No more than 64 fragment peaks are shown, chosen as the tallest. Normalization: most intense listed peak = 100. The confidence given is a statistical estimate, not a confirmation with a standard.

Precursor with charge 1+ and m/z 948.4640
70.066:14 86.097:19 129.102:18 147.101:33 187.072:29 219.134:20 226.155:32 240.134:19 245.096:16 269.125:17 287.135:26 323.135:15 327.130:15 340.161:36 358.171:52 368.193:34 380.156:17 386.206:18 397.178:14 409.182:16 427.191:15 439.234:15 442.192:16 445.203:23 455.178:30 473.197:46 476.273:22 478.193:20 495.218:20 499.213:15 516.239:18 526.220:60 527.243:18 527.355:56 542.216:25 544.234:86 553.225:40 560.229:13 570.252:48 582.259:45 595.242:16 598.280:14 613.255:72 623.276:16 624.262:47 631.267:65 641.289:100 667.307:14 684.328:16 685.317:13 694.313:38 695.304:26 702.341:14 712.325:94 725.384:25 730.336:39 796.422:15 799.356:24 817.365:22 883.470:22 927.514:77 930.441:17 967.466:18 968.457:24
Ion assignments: 219.134 is y2+, 476.273 is y5+, 187.072 is b2+, 473.197 is b6+, 544.234 is b7+, 631.267 is b8+, 730.336 is b9+, 817.365 is b10+, 526.220 is b7-H2O+, 613.255 is b8-H2O+, 712.325 is b9-H2O+, 799.356 is b10-H2O+, 445.203 is a6+, 516.239 is a7+, 702.341 is a9+, 930.441 is precursor-H2O+, 287.135 is internal-SAGA, 86.097 is imm(L/I)
Rank 1: GESAGAASVSL
Estimated confidence: 99%
Chemical formula: C38H65N11O17
Error: +0.8 ppm
Intensity explained: 36%
Bond coverage: 6 of 10
Protein: Cholinesterase (BCHE, P06276)
Species: Homo sapiens
Measured neutral mass: 947.457 Da

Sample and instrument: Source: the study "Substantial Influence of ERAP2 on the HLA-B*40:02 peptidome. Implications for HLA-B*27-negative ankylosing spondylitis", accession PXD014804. Derived from Homo sapiens. The sample: strain: HMy2.C1R transfected with HLA-B*40:02; material: B lymphoblastoid cells; extract: HLA class I-bound peptides (W6/32 immunoaffinity, acid elution). The experiment did not involve protease digestion of the sample. The spectra come from Q Exactive, and fragmentation was by HCD.